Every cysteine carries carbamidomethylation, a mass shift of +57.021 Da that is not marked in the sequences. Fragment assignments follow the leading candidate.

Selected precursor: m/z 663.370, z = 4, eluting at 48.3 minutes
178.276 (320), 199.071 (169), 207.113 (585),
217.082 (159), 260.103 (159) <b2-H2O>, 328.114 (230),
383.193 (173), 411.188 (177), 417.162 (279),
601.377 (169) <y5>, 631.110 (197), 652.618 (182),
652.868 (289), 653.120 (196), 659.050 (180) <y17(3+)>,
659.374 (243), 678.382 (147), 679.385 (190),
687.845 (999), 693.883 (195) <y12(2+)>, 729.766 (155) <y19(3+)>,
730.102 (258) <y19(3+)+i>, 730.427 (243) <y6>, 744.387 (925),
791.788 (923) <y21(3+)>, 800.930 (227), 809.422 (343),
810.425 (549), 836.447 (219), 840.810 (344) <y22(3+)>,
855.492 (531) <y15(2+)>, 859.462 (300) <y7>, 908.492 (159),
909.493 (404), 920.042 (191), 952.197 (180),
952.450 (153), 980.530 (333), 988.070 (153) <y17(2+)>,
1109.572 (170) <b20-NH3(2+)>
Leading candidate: (carb)-SFGELVHKPLLVDLTVEEGQRLK
Estimated probability: 0.30
Competing matches: other, 0.70

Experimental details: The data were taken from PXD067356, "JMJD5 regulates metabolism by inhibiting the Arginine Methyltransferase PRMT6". The study's record names Homo sapiens and Mus musculus. PAC digest on HILIC beads (KingFisher) with trypsin; nanoLC on 25 cm Aurora C18 column, 70 min gradient; Orbitrap Fusion Lumos, DIA mode (45 windows). Experimental condition: genotype: JMJD5 catalytically dead mutant. The protease here was trypsin. Recorded with HCD fragmentation (instrument: Orbitrap Fusion Lumos).